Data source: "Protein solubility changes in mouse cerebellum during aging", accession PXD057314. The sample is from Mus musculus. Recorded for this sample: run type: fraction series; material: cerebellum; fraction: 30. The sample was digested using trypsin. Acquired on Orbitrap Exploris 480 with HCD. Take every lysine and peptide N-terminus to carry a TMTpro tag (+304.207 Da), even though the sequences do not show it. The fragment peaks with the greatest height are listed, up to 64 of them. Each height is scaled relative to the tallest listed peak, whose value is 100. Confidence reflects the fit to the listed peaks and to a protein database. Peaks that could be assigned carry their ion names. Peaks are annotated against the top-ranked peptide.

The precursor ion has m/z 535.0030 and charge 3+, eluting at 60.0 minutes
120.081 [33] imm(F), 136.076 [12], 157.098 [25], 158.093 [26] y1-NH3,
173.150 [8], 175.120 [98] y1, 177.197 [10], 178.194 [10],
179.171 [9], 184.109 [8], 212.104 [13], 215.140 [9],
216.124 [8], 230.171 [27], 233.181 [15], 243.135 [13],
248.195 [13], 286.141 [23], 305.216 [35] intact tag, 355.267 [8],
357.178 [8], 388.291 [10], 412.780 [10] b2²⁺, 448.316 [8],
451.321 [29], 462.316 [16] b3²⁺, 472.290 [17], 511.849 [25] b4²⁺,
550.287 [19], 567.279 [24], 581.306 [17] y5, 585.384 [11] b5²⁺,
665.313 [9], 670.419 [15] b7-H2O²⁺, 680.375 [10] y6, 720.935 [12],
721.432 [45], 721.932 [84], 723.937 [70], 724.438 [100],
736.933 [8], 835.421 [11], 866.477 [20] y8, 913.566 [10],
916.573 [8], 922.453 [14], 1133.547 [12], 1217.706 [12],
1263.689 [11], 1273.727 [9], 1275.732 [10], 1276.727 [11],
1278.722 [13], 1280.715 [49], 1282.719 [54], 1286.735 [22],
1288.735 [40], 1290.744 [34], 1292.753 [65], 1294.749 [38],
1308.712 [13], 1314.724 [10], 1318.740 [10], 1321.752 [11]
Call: KSVVFTSAR 99%
Calculated monoisotopic mass: 1601.9750 Da; Bonds covered: 6 of 8; Order taken from the database: T6-A8